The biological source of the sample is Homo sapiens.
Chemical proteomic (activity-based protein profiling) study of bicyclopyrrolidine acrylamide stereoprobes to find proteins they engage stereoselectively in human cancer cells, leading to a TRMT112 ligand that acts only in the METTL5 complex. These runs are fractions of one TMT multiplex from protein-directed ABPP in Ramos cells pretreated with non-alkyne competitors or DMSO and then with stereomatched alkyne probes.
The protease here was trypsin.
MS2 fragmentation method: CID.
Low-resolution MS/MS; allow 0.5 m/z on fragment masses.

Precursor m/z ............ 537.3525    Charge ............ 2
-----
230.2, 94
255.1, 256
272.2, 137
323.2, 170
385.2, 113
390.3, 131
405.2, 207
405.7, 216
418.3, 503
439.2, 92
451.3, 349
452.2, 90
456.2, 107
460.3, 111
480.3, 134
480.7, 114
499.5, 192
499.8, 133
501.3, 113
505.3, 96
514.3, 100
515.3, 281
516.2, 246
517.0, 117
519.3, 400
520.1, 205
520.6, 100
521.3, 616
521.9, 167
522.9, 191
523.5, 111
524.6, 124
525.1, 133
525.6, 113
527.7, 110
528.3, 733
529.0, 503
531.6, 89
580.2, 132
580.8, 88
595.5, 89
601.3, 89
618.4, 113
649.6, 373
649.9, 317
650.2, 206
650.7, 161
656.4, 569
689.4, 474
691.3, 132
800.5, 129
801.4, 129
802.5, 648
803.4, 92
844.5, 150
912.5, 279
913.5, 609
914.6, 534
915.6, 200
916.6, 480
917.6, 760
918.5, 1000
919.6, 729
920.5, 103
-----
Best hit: (tmtpro)-ITVALPR
Match probability: 98%
Mods: a TMTpro tag on the N-terminus
Formula: C43[13C]7H89N11[15N]2O12
Theoretical neutral mass: 1072.6929 Da
Precursor error: -2.3 ppm
Matched intensity: 28%
Bond coverage: 5 of 6
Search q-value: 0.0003
Source protein: DNA polymerase delta catalytic subunit (POLD1, P28340)
Residues: 212-218
Organism: Homo sapiens
Observed mass: 1072.690 Da
Order taken from the database: P6-R7
Ion assignments:
528.3  parent-H2O 2+
802.5  b5
656.4  y6
418.3  b1
689.4  b4
519.3  b2
255.1  y2-NH3
272.2  y2
390.3  a1
618.4  b3
501.3  b2-H2O
385.2  y3
456.2  y4
803.4  b5 13C
439.2  y4-NH3